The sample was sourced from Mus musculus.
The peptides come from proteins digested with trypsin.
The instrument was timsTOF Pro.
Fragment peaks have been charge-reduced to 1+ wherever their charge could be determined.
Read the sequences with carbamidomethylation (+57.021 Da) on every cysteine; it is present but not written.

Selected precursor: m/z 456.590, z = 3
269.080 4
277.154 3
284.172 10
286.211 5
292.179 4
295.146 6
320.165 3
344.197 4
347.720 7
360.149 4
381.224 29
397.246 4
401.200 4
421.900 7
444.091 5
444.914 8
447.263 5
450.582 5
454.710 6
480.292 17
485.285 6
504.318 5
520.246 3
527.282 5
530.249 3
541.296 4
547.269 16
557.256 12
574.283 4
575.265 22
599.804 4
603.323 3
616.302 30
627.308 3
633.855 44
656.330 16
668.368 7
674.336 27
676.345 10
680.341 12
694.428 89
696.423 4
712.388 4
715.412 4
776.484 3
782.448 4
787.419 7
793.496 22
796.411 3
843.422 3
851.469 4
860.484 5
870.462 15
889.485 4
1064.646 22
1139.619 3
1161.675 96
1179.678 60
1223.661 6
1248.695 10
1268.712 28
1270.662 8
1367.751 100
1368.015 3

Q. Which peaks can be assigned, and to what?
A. 284.172 -> y2, 347.720 -> y6(2+), 381.224 -> y3, 397.246 -> y7(2+), 450.582 -> p-H2O(3+), 480.292 -> y4, 504.318 -> y8(2+), 547.269 -> a5, 557.256 -> b5-H2O, 575.265 -> b5, 633.855 -> y11(2+), 656.330 -> b6-H2O, 674.336 -> b6, 694.428 -> y6, 787.419 -> b7, 793.496 -> y7, 870.462 -> b8-H2O, 1064.646 -> y9, 1161.675 -> y10-H2O, 1179.678 -> y10, 1248.695 -> y11-H2O, 1367.751 -> p

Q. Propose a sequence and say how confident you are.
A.
1) TSDGK(hib)VITVPHK (prob. 0.90)